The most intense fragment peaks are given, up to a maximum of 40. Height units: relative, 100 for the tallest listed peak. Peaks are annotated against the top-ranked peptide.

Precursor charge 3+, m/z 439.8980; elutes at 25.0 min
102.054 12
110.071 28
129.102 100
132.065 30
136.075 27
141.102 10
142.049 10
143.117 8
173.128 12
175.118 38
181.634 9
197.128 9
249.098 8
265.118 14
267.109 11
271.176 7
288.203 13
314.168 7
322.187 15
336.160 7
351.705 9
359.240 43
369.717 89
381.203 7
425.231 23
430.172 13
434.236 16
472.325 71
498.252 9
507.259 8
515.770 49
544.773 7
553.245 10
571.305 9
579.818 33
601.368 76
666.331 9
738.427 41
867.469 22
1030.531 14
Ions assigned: y1 = 175.118; y2 = 288.203; y3 = 359.240; y4 = 472.325; y5 = 601.368; y6 = 738.427; y6(2+) = 369.717; y7 = 867.469; y7(2+) = 434.236; y8 = 1030.531; y8(2+) = 515.770; y2-NH3 = 271.176; y7-H2O(2+) = 425.231; y8-NH3(2+) = 507.259; internal EH-H2O = 249.098; internal EH = 267.109; internal YEH = 430.172; Imm-E = 102.054; Imm-H = 110.071; Imm-Y = 136.075
First choice: TK[+58.0055]YEHELALR
Est. probability: 0.55
Precursor neutral mass: 1316.672 Da

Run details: Species of origin: Mus musculus. Sample conditions: material: keratinocytes; genotype: Cre-inducible TurboID-MAP3K1 transgenic. The protease used was trypsin. The measurements used Orbitrap Eclipse as the mass spectrometer and HCD for fragmentation.